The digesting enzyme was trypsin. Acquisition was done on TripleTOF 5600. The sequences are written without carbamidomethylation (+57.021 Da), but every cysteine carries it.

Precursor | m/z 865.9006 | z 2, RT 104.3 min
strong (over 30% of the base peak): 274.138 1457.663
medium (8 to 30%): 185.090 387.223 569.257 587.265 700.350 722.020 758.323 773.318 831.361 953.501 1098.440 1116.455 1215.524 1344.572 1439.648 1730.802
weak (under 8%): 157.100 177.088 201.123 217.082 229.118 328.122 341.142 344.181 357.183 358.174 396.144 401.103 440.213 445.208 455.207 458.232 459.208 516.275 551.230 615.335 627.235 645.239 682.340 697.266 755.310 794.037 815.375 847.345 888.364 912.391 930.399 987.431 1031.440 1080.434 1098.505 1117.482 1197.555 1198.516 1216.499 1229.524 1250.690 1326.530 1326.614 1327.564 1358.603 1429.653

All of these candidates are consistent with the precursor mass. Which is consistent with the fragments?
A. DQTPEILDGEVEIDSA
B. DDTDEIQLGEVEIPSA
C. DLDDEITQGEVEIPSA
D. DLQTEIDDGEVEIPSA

Choose D, DLQTEIDDGEVEIPSA.

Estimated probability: 99%
Ions assigned:
274.138	y3
1457.663	b13
1344.572	b12
1116.455	b10
1730.802	prec
1439.648	b13-H2O
700.350	b6
1215.524	b11
387.223	y4
569.257	b5-H2O
1098.440	b10-H2O
587.265	b5
185.090	PS internal
1031.440	y10
987.431	b9
815.375	b7
357.183	b3
615.335	y6
682.340	b6-H2O
930.399	b8
912.391	b8-H2O
177.088	y2
440.213	b4-H2O
459.208	TEID internal
1198.516	b11-NH3
458.232	b4
229.118	b2
516.275	y5
1327.564	b12-NH3
344.181	TEI internal
201.123	a2